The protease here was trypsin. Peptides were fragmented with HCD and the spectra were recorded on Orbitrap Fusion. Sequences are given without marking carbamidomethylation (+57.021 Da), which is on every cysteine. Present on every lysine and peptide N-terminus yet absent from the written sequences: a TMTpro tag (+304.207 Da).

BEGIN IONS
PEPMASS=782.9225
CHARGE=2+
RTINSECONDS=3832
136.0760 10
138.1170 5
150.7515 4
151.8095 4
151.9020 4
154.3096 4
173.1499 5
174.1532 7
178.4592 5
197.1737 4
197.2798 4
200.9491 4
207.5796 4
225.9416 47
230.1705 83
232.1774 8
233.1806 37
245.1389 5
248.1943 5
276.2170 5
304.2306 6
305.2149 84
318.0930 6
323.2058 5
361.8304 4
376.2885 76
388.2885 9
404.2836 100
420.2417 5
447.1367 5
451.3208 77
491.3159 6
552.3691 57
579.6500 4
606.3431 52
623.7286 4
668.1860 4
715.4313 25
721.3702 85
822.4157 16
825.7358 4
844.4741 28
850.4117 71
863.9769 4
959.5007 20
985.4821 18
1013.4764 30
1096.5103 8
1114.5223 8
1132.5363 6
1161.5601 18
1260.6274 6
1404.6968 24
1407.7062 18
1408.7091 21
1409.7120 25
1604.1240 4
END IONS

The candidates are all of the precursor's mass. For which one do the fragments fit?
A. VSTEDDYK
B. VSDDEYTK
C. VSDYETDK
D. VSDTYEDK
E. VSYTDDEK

B
Matched ions (b and y): 5 for A, 13 for B, 7 for C, 7 for D and 6 for E.

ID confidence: 0.99
Peak assignments: y1 = 451.3208, y2 = 552.3691, y3 = 715.4313, y4 = 844.4741, y5 = 959.5007, y7 = 1161.5601, b1 = 404.2836, b2 = 491.3159, b3 = 606.3431, b4 = 721.3702, b5 = 850.4117, b6 = 1013.4764, b7 = 1114.5223, b7-H2O = 1096.5103, a1 = 376.2885, a5 = 822.4157, a6 = 985.4821, internal-SDD = 318.0930, internal-SDDE = 447.1367, imm Y = 136.0760, intact tag = 305.2149